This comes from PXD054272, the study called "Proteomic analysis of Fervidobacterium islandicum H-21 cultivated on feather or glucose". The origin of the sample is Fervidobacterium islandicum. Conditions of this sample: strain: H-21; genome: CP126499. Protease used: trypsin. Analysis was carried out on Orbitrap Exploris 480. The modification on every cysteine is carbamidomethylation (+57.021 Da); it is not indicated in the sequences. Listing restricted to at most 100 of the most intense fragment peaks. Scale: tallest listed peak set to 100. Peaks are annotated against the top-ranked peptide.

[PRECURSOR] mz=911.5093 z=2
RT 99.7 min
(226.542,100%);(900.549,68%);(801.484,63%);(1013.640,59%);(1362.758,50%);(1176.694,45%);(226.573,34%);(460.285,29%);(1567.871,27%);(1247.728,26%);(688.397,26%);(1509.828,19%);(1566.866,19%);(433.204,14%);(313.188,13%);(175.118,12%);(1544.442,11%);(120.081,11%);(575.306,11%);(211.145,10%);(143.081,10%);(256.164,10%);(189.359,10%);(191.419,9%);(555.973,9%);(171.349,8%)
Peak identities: imm. F 120.081, b2 143.081, y1 175.118, b3 256.164, b4 313.188, internal LGFD 433.204, y4 460.285, y5 575.306, y6 688.397, y7 801.484, y8 900.549, y9 1013.640, y10 1176.694, y11 1247.728, y12 1362.758, y13 1509.828, y14 1566.866, y14 iso1 1567.871
Candidate: AALGFDAYLVILDAITR
Probability correct: 0.99
Calculated monoisotopic mass: 1821.0036 Da | Explained intensity: 73% | Residues whose order the peaks leave open: A14-T16